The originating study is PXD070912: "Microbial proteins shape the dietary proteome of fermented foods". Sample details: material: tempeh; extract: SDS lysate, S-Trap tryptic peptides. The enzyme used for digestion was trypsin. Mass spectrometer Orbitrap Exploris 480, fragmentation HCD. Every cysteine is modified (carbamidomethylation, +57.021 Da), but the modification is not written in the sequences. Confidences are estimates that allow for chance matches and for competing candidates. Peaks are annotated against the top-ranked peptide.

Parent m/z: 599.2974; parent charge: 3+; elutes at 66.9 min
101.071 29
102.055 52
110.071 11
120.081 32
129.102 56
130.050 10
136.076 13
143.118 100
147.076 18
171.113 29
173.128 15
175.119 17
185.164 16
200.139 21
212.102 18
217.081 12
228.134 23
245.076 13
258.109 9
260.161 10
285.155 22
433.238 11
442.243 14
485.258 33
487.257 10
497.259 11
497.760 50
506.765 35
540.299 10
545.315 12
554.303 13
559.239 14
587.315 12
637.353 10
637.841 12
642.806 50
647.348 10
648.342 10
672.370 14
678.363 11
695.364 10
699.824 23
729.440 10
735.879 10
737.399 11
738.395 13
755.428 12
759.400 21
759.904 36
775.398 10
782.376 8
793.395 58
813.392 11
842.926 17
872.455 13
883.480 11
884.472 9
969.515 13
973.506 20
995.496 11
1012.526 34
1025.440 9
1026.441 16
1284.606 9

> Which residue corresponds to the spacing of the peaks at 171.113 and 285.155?
Delta = 114.042; match: asparagine (N) (residue mass 114.043).

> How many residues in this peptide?
The peptide is 15 residues long.

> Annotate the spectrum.
147.076: y1
260.161: y2
648.342: y5
1284.606: y10
642.806: y10²⁺
699.824: y11²⁺
813.392: y13²⁺
171.113: b2
285.155: b3
130.050: y1-NH3
143.118: a2
101.071: immonium Q
102.055: immonium E
110.071: immonium H

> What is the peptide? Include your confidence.
GINLNPCEHIMEKIQ
Probability: 99%

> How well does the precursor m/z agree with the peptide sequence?
By calculation the m/z is 599.2992, which means an error of -3.0 ppm.

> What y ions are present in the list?
y1, y2, y5, y10, y11 and y13.

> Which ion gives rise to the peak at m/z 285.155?
The peak at m/z 285.155 comes from b3, that is, the first 3 residues (GIN), charge 1+.